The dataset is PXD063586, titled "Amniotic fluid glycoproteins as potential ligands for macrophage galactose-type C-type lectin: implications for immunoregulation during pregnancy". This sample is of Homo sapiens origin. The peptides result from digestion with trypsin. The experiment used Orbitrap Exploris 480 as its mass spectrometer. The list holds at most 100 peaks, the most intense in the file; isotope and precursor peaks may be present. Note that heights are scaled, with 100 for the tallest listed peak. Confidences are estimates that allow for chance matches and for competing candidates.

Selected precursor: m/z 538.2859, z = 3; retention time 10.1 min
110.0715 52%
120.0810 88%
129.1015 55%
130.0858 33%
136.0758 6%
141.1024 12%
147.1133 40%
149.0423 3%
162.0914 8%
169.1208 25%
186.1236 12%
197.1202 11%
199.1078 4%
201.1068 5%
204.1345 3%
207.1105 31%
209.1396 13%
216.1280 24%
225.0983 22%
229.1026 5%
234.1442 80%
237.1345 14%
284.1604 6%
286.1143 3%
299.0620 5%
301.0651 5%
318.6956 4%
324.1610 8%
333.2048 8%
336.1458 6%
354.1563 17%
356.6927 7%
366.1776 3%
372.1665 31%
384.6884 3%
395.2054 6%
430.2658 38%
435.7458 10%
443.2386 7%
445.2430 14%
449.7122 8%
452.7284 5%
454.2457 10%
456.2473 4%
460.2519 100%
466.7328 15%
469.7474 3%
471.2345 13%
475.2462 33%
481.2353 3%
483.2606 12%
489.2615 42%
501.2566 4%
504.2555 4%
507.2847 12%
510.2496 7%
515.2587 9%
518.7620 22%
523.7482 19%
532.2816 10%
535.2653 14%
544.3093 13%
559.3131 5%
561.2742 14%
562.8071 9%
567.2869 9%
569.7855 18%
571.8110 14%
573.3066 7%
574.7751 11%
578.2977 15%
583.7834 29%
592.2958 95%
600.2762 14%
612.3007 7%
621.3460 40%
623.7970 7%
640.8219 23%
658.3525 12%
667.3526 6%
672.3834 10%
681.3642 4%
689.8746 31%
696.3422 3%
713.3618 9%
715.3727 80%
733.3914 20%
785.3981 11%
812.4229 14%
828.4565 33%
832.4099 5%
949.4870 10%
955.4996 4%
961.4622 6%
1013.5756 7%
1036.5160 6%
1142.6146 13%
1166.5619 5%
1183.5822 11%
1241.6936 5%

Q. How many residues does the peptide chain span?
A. Residue count: 14.

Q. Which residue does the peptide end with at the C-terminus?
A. Lysine, written K.

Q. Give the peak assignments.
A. 147.1133 y(1) +K | 234.1442 y(2) +S | 430.2658 y(4) +PV | 544.3093 y(5) +N | 658.3525 y(6) +N | 715.3727 y(7) +G | 828.4565 y(8) +L | 1013.5756 y(9) +K[Carbamidomethyl] | 507.2847 y(9)^2 | 1142.6146 y(10) +E | 571.8110 y(10)^2 | 1241.6936 y(11) +V | 621.3460 y(11)^2 | 689.8746 y(12)^2 +H | 460.2519 y(12)^3 | 733.3914 y(13)^2 +S | 489.2615 y(13)^3 | 372.1665 b(3) +FSH | 471.2345 b(4) +V | 600.2762 b(5) +E | 785.3981 b(6) +K[Carbamidomethyl] | 955.4996 b(8) +LG | 1183.5822 b(10) +NN | 592.2958 b(10)^2 | 640.8219 b(11)^2 +P | 129.1015 y(1)-H2O | 130.0858 y(1)-NH3 | 562.8071 y(10)-H2O^2 | 354.1563 b(3)-H2O | 384.6884 b(6)-NH3^2 | 1166.5619 b(10)-NH3 | 583.7834 b(10)-NH3^2 | 207.1105 a(2) | 443.2386 a(4) | 532.2816 precursor-H2O^3 | 209.1396 internal HV-CO | 225.0983 internal SH | 237.1345 internal HV | 284.1604 internal PVS | 286.1143 internal GNN | 366.1776 internal HVE | 110.0715 immonium H | 120.0810 immonium F

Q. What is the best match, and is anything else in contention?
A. {"FSHVEK[Carbamidomethyl]LGNNPVSK": "90%"}